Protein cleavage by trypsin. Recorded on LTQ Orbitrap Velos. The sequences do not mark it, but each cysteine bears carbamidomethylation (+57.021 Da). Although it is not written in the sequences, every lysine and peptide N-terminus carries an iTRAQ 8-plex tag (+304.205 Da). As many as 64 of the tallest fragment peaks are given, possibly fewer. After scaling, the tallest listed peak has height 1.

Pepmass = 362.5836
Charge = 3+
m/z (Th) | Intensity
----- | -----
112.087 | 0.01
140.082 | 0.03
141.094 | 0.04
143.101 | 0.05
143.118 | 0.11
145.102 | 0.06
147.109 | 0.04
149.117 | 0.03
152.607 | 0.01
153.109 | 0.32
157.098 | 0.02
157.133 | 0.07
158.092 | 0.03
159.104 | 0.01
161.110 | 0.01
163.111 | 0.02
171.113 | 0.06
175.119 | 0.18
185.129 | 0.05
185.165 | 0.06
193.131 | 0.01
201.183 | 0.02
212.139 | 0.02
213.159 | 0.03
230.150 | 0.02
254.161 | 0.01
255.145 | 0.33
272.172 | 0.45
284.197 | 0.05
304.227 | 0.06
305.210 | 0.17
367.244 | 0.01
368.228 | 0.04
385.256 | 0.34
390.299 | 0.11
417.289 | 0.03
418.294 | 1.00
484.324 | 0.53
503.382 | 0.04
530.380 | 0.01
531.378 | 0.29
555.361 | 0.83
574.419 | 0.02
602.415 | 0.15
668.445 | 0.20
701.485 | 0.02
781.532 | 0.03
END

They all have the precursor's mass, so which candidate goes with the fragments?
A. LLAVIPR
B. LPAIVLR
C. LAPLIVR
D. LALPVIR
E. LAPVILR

A, that is, LLAVIPR.

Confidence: 0.99
Ion assignments: 112.087: Imm-R-NH3; 143.118: internal-AV-CO; 157.133: internal-LA-CO; 158.092: y1-NH3; 171.113: internal-AV; 175.119: y1; 185.129: internal-LA; 185.165: internal-VI-CO; 193.131: y3^2; 213.159: internal-VI; 254.161: y2-H2O; 255.145: y2-NH3; 272.172: y2; 284.197: internal-LAV; 305.210: cleaved tag; 367.244: y3-H2O; 368.228: y3-NH3; 385.256: y3; 390.299: a1; 418.294: b1; 484.324: y4; 503.382: a2; 531.378: b2; 555.361: y5; 574.419: a3; 602.415: b3; 668.445: y6; 701.485: b4